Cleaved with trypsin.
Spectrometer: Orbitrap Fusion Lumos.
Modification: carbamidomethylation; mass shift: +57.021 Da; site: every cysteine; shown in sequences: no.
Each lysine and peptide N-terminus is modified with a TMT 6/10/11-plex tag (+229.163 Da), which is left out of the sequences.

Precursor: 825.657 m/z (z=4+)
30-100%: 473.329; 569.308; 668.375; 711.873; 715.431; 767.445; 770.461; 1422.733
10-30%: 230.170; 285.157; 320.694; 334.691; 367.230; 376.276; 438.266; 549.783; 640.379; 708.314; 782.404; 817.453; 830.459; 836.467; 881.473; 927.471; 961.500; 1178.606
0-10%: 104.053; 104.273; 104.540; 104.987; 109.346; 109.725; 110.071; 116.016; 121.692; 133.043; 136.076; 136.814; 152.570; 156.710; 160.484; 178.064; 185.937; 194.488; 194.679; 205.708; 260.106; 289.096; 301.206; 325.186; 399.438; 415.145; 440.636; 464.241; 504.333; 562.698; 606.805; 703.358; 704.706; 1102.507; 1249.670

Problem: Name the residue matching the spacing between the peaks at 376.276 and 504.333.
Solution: The spacing comes out at 128.057. That corresponds to glutamine (Q), residue mass 128.059.

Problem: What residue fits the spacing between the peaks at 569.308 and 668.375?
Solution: The residue mass of valine (V) is 99.068, which matches the gap of 99.067.

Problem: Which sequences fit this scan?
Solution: HAMVVCQNTDDTYIPLNHMDPNQK
Assignment confidence: 0.99

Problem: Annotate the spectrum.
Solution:
Imm-M	104.053
Imm-H	110.071
Imm-C(cam)	133.043
Imm-Y	136.076
cleaved tag	230.170
int VC	260.106
b3^2	285.157
int CQ	289.096
int PLN	325.186
b4^2	334.691
b1	367.230
y1	376.276
b2	438.266
b6^2	464.241
y2	504.333
y7^2	549.783
b3	569.308
y8^2	606.805
a4	640.379
b4	668.375
y10-NH3^2	703.358
int PLNHMD	708.314
y10^2	711.873
y4	715.431
b5	767.445
y5	830.459
b6	927.471
y6	961.500
y10	1422.733
Further peaks fit a co-eluting peptide: AGNFYVPAEPK (2+), giving y2 473.329, y5 770.461, b5 782.404, b6 881.473, b9 1178.606